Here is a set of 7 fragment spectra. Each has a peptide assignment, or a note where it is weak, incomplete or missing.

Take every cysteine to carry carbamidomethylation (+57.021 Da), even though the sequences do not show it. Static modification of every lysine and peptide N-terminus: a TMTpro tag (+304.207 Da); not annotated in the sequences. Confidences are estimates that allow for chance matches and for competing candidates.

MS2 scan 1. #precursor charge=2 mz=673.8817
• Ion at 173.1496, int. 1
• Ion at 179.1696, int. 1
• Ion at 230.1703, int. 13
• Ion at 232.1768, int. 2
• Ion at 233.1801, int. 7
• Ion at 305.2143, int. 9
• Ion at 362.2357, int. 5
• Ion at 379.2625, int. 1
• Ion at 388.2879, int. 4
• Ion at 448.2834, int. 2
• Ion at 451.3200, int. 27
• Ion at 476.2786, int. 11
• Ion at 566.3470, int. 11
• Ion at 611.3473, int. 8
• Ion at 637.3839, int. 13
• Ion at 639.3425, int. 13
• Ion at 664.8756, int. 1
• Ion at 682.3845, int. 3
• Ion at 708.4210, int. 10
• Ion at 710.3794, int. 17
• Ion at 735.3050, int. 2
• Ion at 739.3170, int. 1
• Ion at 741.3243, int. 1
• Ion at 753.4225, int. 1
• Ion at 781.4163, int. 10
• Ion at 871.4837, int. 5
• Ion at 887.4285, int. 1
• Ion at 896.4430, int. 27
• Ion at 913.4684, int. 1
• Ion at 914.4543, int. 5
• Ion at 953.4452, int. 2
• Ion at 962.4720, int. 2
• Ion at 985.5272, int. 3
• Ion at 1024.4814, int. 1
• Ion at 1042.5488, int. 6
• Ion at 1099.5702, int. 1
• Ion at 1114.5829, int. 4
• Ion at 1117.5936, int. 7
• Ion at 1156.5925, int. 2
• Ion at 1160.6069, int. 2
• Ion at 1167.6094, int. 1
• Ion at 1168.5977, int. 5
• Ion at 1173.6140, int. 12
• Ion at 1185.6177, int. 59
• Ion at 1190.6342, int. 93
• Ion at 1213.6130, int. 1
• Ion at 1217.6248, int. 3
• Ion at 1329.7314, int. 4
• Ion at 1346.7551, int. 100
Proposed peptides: {"GNYAADK": 0.95}
Formula: C47[13C]14H97N11[15N]4O18
Theoretical neutral mass: 1345.7487 Da
Error: +0.1 ppm
Bond coverage: 6 of 6
Species: Python bivittatus
Ions assigned: y1 +K (451.3200) | y2 +D (566.3470) | y3 +A (637.3839) | y4 +A (708.4210) | y5 +Y (871.4837) | y6 +N (985.5272) | b1 +G (362.2357) | b2 +N (476.2786) | b3 +Y (639.3425) | b4 +A (710.3794) | b5 +A (781.4163) | b6 +D (896.4430) | a2 (448.2834) | a3 (611.3473) | a4 (682.3845) | a5 (753.4225) | parent-18^2 (664.8756) | parent (1346.7551) | whole tag (305.2143)

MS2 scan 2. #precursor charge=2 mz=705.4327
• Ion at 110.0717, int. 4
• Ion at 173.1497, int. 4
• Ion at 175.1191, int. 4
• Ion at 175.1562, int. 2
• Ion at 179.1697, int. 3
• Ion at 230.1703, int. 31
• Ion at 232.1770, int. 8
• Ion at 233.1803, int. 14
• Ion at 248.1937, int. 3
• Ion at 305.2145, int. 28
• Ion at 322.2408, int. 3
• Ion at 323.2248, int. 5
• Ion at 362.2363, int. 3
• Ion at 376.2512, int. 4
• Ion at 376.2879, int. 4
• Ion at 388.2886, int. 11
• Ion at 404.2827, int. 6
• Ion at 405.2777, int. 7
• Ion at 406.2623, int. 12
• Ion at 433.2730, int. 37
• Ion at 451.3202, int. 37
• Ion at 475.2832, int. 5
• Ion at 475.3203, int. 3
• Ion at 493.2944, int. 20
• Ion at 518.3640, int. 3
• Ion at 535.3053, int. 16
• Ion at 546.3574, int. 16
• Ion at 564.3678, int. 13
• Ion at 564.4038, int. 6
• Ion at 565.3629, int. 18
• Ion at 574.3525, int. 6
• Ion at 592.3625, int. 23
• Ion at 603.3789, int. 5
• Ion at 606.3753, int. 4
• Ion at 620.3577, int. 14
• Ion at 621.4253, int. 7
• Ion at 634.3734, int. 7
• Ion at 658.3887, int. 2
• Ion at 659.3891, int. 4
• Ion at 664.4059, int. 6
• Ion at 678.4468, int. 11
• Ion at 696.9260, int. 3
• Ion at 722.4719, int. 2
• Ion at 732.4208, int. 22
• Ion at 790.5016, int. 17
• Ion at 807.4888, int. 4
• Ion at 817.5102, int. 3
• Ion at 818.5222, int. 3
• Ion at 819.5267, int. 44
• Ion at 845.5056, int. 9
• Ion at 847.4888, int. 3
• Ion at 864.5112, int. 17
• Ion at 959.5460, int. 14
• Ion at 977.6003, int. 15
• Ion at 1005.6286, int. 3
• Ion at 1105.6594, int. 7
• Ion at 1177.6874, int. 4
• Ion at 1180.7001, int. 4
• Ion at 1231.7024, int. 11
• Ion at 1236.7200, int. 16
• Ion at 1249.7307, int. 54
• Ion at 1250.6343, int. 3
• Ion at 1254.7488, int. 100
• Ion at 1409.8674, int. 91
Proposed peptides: {"QLGELNK": 0.95}
Formula: C50[13C]14H110N12[15N]4O18
Theoretical neutral mass: 1408.8535 Da
Error: -1.9 ppm
Bond coverage: 6 of 6
Species: Python bivittatus
Ions assigned: y1 +K (451.3202) | y2 +N (565.3629) | y3 +L (678.4468) | y4 +E (807.4888) | y5 +G (864.5112) | y6 +L (977.6003) | b1 +Q (433.2730) | b2 +L (546.3574) | b3 +G (603.3789) | b4 +E (732.4208) | b5 +L (845.5056) | b6 +N (959.5460) | y5-17 (847.4888) | a1 (405.2777) | a2 (518.3640) | a5 (817.5102) | parent-17^2 (696.9260) | parent (1409.8674) | whole tag (305.2145)

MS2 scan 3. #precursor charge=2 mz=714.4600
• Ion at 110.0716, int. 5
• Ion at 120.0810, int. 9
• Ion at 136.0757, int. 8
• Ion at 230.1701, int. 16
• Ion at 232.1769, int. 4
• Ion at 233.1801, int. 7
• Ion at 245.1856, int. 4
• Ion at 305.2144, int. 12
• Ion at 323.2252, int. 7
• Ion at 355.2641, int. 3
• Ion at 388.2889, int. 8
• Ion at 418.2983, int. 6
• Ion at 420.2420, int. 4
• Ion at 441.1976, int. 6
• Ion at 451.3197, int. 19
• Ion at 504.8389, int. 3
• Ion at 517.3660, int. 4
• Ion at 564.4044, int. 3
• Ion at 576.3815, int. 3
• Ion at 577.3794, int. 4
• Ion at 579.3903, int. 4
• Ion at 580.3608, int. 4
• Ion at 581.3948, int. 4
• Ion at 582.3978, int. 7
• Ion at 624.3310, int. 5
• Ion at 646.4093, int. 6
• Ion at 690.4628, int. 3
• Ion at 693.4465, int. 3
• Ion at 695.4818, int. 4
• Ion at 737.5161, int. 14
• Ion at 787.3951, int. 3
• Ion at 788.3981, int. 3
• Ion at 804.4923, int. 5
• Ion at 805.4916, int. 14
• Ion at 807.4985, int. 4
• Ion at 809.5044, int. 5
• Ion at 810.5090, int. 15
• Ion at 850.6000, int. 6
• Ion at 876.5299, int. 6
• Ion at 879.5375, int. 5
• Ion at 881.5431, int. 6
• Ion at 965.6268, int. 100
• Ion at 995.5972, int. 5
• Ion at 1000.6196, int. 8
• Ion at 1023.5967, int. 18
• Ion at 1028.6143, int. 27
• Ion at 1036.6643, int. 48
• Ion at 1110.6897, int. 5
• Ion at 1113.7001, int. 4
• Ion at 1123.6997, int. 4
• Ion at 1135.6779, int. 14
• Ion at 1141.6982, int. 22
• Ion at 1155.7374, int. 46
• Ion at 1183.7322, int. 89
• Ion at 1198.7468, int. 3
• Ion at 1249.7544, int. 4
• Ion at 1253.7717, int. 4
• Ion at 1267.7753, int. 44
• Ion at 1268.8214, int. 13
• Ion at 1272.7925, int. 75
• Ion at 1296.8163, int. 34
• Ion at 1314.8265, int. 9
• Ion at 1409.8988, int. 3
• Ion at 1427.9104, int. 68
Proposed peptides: {"KLDAFLL": 0.85, "something unlisted": 0.15}
Formula: C56[13C]14H116N10[15N]4O16
Theoretical neutral mass: 1426.9045 Da
Error: +0.7 ppm
Bond coverage: 6 of 6
Ions assigned: y2 +LL (245.1856) | b1 +K (737.5161) | b2 +L (850.6000) | b3 +D (965.6268) | b4 +A (1036.6643) | b5 +F (1183.7322) | b6 +L (1296.8163) | a5 (1155.7374) | a6 (1268.8214) | parent (1427.9104) | Imm-F (120.0810) | whole tag (305.2144)

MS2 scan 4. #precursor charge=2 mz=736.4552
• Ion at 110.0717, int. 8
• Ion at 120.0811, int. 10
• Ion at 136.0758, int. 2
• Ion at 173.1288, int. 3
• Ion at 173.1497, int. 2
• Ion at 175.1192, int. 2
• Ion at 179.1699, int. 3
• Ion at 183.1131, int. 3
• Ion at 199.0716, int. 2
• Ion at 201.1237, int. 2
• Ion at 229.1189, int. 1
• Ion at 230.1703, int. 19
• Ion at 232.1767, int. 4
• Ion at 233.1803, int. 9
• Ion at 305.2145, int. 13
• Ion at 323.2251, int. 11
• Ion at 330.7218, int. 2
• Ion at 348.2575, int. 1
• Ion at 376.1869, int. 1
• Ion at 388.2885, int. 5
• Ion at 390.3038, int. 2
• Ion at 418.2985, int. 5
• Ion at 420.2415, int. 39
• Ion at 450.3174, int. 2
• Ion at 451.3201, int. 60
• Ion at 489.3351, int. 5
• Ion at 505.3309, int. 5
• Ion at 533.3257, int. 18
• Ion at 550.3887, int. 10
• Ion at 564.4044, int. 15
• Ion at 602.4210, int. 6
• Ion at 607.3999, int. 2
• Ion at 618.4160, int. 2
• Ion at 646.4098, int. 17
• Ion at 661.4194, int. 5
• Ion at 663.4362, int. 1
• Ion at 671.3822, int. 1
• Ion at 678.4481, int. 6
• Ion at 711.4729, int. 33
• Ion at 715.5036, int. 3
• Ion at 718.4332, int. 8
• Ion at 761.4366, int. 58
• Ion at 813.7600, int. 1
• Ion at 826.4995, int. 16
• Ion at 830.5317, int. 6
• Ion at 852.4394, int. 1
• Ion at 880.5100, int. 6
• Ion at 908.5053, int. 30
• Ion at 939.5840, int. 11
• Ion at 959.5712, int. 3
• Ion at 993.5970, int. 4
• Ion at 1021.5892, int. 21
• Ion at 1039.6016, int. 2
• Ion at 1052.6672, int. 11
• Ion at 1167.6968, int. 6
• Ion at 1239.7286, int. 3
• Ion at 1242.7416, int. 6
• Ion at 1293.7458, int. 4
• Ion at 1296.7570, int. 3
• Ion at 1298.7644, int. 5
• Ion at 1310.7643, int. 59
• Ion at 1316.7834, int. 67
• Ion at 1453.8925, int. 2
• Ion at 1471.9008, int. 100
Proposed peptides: {"DILDFIK": 0.95}
Formula: C57[13C]14H116N10[15N]4O18
Theoretical neutral mass: 1470.8943 Da
Error: +1.0 ppm
Bond coverage: 6 of 6
Ions assigned: y1 +K (451.3201) | y2 +I (564.4044) | y3 +F (711.4729) | y4 +D (826.4995) | y5 +L (939.5840) | y6 +I (1052.6672) | b1 +D (420.2415) | b2 +I (533.3257) | b3 +L (646.4098) | b4 +D (761.4366) | b5 +F (908.5053) | b6 +I (1021.5892) | a2 (505.3309) | a3 (618.4160) | a5 (880.5100) | a6 (993.5970) | parent (1471.9008) | int. LD-28 (201.1237) | int. LD (229.1189) | int. LDF (376.1869) | Imm-F (120.0811) | whole tag (305.2145)

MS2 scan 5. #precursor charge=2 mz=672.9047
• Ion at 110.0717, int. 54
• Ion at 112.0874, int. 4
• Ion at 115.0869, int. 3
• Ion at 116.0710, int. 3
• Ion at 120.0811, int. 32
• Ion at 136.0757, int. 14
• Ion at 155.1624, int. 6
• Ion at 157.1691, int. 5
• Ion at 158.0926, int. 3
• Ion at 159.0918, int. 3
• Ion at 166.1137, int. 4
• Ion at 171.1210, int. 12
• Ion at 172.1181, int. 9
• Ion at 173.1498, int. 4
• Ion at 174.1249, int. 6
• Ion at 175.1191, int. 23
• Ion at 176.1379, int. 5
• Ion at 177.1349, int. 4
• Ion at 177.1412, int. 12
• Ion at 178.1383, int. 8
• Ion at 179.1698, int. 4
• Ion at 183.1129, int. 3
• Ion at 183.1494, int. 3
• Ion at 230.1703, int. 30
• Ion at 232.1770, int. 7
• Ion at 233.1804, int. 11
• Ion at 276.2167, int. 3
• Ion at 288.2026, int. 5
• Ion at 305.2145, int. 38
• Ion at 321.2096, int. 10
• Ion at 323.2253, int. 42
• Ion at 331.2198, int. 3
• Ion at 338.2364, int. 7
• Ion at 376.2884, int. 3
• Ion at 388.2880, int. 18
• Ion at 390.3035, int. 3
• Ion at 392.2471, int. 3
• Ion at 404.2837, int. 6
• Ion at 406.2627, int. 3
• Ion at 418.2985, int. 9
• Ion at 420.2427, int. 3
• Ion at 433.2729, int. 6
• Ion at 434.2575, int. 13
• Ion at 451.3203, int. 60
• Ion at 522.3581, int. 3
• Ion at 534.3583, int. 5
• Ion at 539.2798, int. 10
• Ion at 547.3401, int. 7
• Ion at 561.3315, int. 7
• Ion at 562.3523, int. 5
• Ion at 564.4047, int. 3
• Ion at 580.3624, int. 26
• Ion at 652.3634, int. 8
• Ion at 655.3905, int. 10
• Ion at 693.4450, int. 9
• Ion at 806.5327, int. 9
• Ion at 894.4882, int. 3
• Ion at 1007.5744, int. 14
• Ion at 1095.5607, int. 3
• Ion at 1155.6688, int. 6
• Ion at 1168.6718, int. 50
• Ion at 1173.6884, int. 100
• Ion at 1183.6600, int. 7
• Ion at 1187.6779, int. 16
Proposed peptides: not identified

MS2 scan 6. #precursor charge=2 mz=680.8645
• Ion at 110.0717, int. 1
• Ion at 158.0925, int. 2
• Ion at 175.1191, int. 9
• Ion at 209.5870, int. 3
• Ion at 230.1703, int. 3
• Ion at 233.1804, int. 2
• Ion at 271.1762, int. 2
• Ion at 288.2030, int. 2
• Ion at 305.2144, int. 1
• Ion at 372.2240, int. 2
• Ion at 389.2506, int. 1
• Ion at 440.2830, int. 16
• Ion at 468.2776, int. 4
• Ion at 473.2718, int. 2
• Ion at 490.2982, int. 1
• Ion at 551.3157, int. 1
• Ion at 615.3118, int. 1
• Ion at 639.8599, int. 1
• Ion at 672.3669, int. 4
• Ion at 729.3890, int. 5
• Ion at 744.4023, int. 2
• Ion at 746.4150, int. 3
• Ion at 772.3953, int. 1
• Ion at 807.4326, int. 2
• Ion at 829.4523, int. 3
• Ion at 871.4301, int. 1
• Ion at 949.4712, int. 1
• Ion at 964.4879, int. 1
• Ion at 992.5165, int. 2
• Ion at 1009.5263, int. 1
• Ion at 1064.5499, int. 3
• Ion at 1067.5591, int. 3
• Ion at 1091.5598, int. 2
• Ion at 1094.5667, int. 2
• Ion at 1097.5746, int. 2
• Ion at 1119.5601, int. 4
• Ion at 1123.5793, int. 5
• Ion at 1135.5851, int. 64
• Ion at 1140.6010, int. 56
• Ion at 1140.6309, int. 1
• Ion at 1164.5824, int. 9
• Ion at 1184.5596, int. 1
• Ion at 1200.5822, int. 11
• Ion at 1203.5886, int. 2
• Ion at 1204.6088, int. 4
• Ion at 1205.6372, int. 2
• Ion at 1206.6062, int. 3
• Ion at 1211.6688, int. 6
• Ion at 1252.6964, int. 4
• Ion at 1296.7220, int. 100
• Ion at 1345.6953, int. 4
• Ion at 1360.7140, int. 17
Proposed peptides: {"YM(ox)QQTTLR": 0.90}
Formula: C52[13C]7H98N14[15N]2O18S
Theoretical neutral mass: 1359.7141 Da
Error: +0.2 ppm
Bond coverage: 6 of 7
Species: Python bivittatus
Ions assigned: y1 +R (175.1191) | y2 +L (288.2030) | y3 +T (389.2506) | y4 +T (490.2982) | y6 +QQ (746.4150) | b1 +Y (468.2776) | b2 +M(ox) (615.3118) | b4 +QQ (871.4301) | y1-17 (158.0925) | y2-17 (271.1762) | y3-17 (372.2240) | y4-17 (473.2718) | y6-17 (729.3890) | y7-64 (829.4523) | b2-64 (551.3157) | b4-64 (807.4326) | b6-64 (1009.5263) | a1 (440.2830) | parent (1360.7140) | whole tag (305.2144)

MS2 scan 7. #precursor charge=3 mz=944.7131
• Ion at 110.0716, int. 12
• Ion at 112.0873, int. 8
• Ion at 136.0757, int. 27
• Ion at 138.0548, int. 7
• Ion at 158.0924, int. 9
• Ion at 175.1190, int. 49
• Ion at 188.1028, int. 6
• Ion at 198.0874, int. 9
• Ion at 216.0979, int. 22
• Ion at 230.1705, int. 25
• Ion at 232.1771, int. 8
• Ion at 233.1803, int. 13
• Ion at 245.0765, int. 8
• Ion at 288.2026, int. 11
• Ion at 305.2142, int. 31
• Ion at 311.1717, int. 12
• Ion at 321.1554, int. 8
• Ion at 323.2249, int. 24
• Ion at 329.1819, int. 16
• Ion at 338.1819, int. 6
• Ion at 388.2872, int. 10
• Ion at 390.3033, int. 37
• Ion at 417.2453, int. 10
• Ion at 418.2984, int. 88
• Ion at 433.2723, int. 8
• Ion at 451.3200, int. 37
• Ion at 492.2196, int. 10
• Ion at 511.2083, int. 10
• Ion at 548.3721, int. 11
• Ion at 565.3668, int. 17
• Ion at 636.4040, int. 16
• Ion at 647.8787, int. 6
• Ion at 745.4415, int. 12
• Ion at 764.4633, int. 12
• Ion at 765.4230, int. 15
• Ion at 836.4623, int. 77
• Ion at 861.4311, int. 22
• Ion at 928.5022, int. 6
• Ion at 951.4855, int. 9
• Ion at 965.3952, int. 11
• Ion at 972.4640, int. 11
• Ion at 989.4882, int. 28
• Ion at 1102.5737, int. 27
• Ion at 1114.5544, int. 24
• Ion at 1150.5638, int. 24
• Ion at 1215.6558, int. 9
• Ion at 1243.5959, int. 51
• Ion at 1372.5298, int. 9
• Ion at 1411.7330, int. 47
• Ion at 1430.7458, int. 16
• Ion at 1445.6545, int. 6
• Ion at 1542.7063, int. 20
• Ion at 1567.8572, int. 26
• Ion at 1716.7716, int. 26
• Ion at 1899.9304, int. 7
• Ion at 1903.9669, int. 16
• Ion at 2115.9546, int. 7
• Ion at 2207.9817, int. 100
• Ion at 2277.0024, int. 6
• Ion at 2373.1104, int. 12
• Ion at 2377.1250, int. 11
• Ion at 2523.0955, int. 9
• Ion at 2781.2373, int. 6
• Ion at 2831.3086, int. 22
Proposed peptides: unknown

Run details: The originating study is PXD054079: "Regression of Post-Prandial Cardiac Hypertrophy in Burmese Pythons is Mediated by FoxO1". The material is from Python bivittatus. The digestion used trypsin. Instrument = Q Exactive HF-X. Processing: isotope clusters collapsed and converted to charge 1; other peaks left as measured.